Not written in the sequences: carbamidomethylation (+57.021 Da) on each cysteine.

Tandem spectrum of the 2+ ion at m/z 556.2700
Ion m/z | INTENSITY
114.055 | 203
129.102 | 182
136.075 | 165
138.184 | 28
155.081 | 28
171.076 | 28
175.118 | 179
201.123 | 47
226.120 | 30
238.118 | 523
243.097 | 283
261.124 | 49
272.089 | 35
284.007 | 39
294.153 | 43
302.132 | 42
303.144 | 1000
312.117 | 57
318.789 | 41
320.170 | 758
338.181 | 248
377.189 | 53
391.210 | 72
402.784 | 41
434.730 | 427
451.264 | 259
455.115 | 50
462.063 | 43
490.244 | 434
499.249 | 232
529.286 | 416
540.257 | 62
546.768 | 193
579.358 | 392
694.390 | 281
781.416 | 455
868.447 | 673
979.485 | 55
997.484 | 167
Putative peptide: [Carbamyl]-AESSDKLYR, 99%
PTMs: carbamylation on the N-terminus; Elemental formula: C46H74N14O18; Error: -4.6 ppm; Protein: Poly [ADP-ribose] polymerase 1 (PARP1, P09874); Protein positions: 2-10; Neutral mass: 1110.525 Da; Stretches of unproven order: none
Ion assignments: y2-H2O (320.170), y7 (868.447), y6 (781.416), y8-H2O++ (490.244), y7++ (434.730), y4 (579.358), y5 (694.390), y3 (451.264), y2 (338.181), y8++ (499.249), y1 (175.118), y8 (997.484), imm Y (136.075), y6++ (391.210), y8-H2O (979.485)

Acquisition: Sample origin: Homo sapiens. The digest was prepared with trypsin. Dissociation method: HCD.